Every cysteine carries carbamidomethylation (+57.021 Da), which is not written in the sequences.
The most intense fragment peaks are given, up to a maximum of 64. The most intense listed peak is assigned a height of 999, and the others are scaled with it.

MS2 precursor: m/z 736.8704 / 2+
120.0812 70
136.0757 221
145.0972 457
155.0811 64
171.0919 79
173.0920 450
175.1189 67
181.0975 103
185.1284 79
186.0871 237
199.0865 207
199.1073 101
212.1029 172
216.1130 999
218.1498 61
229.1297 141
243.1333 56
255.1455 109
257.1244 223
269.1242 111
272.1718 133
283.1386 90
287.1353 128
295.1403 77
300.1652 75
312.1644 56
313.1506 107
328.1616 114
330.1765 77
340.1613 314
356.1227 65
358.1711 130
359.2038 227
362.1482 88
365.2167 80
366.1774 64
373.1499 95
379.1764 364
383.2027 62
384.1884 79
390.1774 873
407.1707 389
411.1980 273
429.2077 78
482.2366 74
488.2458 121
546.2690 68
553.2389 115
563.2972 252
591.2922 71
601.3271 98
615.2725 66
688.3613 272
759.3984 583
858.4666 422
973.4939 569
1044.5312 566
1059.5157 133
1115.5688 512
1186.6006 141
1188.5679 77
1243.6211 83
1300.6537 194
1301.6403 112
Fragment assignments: 145.0972 -> a2+, 155.0811 -> b2-H2O+, 173.0920 -> b2+, 175.1189 -> y1+, 186.0871 -> internal AGG, 212.1029 -> b3-H2O+, 243.1333 -> internal LE, 255.1455 -> y2-NH3+, 257.1244 -> internal AGGA, 269.1242 -> b4-H2O+, 272.1718 -> y2+, 287.1353 -> b4+, 330.1765 -> a5+, 340.1613 -> b5-H2O+, 358.1711 -> b5+, 359.2038 -> y3+, 411.1980 -> b6-H2O+, 429.2077 -> b6+, 482.2366 -> b7-H2O+, 488.2458 -> y4+, 601.3271 -> y5+, 615.2725 -> b8+, 688.3613 -> y6+, 759.3984 -> y7+, 858.4666 -> y8+, 973.4939 -> y9+, 1044.5312 -> y10+, 1115.5688 -> y11+, 1186.6006 -> y12+, 1243.6211 -> y13+, 1300.6537 -> y14+
Proposed peptides:
1. TAGGAAADVASLESPR (firm)
PTMs: none
Calculated monoisotopic mass: 1471.7267 Da
Error: -0.3 ppm
Explained intensity: 56%
Bonds covered: 14 of 15
Protein: Zinc metalloprotease (CCNA_03619, A0A0H3CCN8)
Position in protein: 44-59
Protein's organism: Caulobacter vibrioides
Observed mass: 1471.726 Da
Termini: one end was not made by the enzyme
Residues whose order the peaks leave open: T1-A2

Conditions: Biological source: Caulobacter vibrioides. The proteins underwent trypsin digestion. Fragmentation: HCD; instrument: Q Exactive Plus.